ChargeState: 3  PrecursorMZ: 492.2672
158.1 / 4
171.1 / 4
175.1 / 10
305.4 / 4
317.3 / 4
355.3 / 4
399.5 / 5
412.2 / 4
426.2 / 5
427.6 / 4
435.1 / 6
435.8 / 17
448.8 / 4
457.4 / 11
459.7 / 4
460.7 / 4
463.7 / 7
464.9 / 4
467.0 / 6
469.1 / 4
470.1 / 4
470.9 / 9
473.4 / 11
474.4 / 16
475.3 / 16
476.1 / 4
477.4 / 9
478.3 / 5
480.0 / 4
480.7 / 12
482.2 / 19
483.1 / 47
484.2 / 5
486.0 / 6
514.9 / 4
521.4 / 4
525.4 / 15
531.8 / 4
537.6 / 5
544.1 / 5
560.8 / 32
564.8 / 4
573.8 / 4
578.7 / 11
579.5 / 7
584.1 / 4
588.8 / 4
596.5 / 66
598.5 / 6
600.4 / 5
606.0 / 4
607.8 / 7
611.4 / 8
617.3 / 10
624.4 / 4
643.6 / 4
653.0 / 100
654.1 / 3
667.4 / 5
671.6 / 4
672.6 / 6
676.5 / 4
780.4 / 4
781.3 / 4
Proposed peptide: GILAADESTGSIGKR 0.99
Modifications: none
Chemical formula: C61H107N19O23
Calculated monoisotopic mass: 1473.7787 Da
Precursor mass error: +0.7 ppm
Share of listed intensity explained: 43%
Bonds covered: 7 of 14
Residues whose order the peaks leave open: G1-I2, D6-T9, G10-S11, I12-K14
Ion assignments:
* 175.1 = y1
* 473.4 = y4
* 617.3 = y6
* 525.4 = y10 2+
* 560.8 = y11 2+
* 596.5 = y12 2+
* 653.0 = y13 2+
* 435.8 = y13 3+
* 171.1 = b2
* 355.3 = b4
* 426.2 = b5

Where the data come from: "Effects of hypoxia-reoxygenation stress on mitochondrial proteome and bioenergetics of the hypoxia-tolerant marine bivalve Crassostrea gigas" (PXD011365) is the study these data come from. The specimen is from Magallana gigas. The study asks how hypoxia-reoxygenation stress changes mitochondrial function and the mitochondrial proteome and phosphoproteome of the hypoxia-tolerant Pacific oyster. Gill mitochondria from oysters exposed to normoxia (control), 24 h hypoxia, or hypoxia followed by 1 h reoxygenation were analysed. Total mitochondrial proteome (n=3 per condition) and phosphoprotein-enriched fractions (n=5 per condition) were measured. Experimental condition: material: gill mitochondria. Proteolysis: trypsin. Fragmented by CID. Fragment tolerance: 0.5 m/z.